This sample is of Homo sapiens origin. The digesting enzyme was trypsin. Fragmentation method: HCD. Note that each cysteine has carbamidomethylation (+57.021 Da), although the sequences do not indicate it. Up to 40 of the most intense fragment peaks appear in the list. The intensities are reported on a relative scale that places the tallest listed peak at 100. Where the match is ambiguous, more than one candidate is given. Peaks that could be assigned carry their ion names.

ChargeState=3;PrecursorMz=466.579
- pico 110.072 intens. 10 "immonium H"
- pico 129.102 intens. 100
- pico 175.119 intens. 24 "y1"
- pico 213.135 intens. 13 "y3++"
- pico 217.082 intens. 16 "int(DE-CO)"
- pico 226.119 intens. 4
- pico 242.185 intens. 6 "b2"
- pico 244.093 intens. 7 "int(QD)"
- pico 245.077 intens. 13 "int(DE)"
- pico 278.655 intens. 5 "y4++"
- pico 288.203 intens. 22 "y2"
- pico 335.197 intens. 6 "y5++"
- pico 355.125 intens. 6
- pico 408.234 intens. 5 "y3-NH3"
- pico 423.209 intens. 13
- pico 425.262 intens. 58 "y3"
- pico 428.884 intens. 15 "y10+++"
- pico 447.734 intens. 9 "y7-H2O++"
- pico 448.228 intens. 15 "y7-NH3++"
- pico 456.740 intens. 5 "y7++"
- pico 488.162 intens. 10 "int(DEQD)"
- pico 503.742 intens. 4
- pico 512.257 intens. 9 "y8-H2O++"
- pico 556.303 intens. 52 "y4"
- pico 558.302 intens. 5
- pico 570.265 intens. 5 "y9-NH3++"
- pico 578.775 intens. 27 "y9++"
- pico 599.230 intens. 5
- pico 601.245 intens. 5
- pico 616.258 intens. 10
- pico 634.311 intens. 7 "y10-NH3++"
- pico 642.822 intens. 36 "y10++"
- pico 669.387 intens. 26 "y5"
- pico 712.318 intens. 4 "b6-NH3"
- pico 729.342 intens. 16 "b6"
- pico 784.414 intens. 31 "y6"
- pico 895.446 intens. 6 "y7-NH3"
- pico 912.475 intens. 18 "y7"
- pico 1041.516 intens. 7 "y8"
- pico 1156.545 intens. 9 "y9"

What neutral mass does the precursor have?
The m/z less the proton mass (1.00728), all multiplied by 3, is 1396.715 Da.

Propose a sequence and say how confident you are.
1. IKDEQDLMHIR (confidence 99%)